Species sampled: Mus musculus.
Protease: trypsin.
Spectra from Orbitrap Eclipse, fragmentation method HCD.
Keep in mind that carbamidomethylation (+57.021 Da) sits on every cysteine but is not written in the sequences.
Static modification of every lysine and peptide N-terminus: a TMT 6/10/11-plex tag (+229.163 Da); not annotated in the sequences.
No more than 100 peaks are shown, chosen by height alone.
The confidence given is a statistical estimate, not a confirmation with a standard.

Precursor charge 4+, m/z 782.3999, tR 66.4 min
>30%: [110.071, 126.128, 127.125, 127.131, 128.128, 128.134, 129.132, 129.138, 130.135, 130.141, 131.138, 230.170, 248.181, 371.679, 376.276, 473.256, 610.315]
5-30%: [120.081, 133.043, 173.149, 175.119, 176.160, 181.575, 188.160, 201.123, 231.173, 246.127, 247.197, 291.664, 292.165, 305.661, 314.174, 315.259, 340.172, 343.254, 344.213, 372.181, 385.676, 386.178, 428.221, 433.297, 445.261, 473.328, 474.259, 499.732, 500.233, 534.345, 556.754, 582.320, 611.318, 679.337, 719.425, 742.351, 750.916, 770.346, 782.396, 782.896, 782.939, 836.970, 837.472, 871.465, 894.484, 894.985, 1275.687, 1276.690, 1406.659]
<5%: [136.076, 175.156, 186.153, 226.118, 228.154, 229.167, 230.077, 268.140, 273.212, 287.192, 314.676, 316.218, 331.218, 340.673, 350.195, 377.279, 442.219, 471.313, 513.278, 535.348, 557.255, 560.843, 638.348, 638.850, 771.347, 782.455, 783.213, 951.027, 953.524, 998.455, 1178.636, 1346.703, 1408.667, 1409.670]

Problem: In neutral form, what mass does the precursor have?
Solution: Computed: 3125.570 Da. Method: (m/z − 1.00728) × 4.

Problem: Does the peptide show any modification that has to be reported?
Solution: No, there is none to report.

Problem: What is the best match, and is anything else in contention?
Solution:
#1 NEHCIDNNIDLQRPPQSFGQTGK (near certain)

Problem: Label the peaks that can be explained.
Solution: H immonium = 110.071, F immonium = 120.081, reporter ion = 126.128, reporter ion = 127.125, reporter ion = 127.131, reporter ion = 128.128, reporter ion = 128.134, reporter ion = 129.132, reporter ion = 129.138, reporter ion = 130.135, reporter ion = 130.141, reporter ion = 131.138, C(cam) immonium = 133.043, internal-PQ = 226.118, internal-DN = 230.077, tag ion = 230.170, tag ion M+1 = 231.173, b3^2+ = 305.661, a1 = 316.218, b1 = 344.213, y1 = 376.276, y1 M+1 = 377.279, b4^2+ = 385.676, b4^2+ M+1 = 386.178, y2 = 433.297, b5^2+ = 442.219, a2 = 445.261, b2 = 473.256, b2 M+1 = 474.259, b6^2+ = 499.732, b6^2+ M+1 = 500.233, internal-DLQR = 513.278, y3 = 534.345, y3 M+1 = 535.348, b7^2+ = 556.754, b7^2+ M+1 = 557.255, a3 = 582.320, b3 = 610.315, b3 M+1 = 611.318, y10^2+ = 638.348, y10^2+ M+1 = 638.850, y5 = 719.425, a4 = 742.351, b4 = 770.346, b4 M+1 = 771.347, precursor^4+ = 782.396, y13^2+ = 836.970, y13^2+ M+1 = 837.472, y14^2+ = 894.484, y14^2+ M+1 = 894.985, y15^2+ = 951.027, y7 = 953.524, b6 = 998.455, y9 = 1178.636, y10 = 1275.687, y10 M+1 = 1276.690

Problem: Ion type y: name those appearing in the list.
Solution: y1, y2, y3, y5, y7, y9, y10, y13, y14 and y15.

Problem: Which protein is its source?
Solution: R3H domain containing 1 (R3hdm1, E9Q9Q2), residues 46 to 68.

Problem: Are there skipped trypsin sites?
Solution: There are none.